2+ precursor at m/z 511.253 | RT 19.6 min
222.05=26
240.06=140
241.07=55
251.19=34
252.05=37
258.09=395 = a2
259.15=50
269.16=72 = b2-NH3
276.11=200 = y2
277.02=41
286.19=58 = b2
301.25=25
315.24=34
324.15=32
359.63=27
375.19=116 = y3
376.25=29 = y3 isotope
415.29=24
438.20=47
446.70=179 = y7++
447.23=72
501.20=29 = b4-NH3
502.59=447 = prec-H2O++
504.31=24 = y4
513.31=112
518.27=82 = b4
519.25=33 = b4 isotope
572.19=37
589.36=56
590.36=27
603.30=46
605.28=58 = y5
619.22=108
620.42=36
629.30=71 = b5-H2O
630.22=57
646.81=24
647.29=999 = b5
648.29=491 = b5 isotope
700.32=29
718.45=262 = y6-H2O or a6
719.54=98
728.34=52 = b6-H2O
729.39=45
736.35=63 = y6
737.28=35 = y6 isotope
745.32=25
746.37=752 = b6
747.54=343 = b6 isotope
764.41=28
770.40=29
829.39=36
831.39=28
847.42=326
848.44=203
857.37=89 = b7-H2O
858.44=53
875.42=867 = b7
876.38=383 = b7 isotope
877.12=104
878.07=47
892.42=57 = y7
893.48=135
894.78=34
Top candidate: ERMTEVEK
Probability: 99%
Molecular formula: C41H72N12O16S
Explained intensity: 72%
Backbone bonds with an ion: 7 of 7
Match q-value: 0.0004
Neutral mass: 1020.491 Da
Order not shown by the fragments: none

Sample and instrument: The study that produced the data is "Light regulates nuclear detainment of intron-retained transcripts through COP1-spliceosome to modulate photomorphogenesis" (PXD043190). Sample organism: Arabidopsis thaliana. Sample details: genotype: DCS6 overexpression (YFP tag); treatment: immunoprecipitation bait DCS6 (YFP tag). Cleavage enzyme: trypsin. Fragmentation by HCD; spectra measured on Orbitrap Fusion. Low-resolution MS/MS; allow 0.5 m/z on fragment masses.